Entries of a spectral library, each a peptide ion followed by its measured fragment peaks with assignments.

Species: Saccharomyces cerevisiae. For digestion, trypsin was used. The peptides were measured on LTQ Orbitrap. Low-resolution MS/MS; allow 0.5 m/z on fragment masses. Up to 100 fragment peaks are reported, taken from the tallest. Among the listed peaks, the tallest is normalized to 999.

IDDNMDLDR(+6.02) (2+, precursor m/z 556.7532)
1010.57 | 36
1009.21 | 27
1000.54 | 25 = y8 isotope
999.42 | 307 = y8
982.54 | 35
981.73 | 32
964.63 | 13
938.38 | 25
920.59 | 17
885.52 | 48 = y7 isotope
884.35 | 753 = y7
882.57 | 18
867.46 | 52 = y7-NH3
866.57 | 18
823.44 | 33
811.50 | 30
806.45 | 50
805.56 | 18
788.25 | 20
770.47 | 16 = y6 isotope
769.41 | 211 = y6
752.27 | 12
724.91 | 13
705.26 | 13 = b6 isotope
704.27 | 54 = b6
693.29 | 13
692.37 | 36
687.35 | 69 = b6-NH3
686.61 | 21
669.23 | 17
655.39 | 220 = y5
654.60 | 25
608.30 | 13
601.76 | 12
590.17 | 19 = b5 isotope
589.27 | 94 = b5
577.41 | 12
573.23 | 13 = b5-NH3 isotope
572.22 | 48 = b5-NH3
571.27 | 22 = b5-H2O
561.34 | 16
548.04 | 486 = precursor-H2O 2+
547.06 | 139
544.20 | 73
541.89 | 16
540.10 | 28
539.33 | 999
538.15 | 123
534.45 | 92
533.75 | 41
530.39 | 30
526.94 | 19
526.23 | 27
525.41 | 69 = y4 isotope
524.43 | 582 = y4
523.51 | 61
521.37 | 117
520.57 | 27
516.12 | 19
514.58 | 26
513.66 | 28
512.95 | 35
511.11 | 15
506.58 | 14
505.25 | 14
503.52 | 16
502.50 | 16
500.19 | 15
496.30 | 33
491.55 | 25
485.42 | 39
484.23 | 23
482.55 | 15
481.66 | 18
476.21 | 38
467.36 | 16
462.47 | 12
458.27 | 56 = b4
449.64 | 16
442.59 | 13
441.27 | 49 = b4-NH3
440.12 | 14
425.09 | 20
419.27 | 16
413.23 | 19
409.38 | 122 = y3
408.58 | 40
390.38 | 18
359.18 | 15
351.31 | 12
345.22 | 21
344.17 | 51 = b3
337.34 | 14
290.24 | 115
277.36 | 16
229.17 | 89 = b2
206.24 | 31
201.27 | 41 = a2
183.16 | 28
175.18 | 42
Confidence: almost certain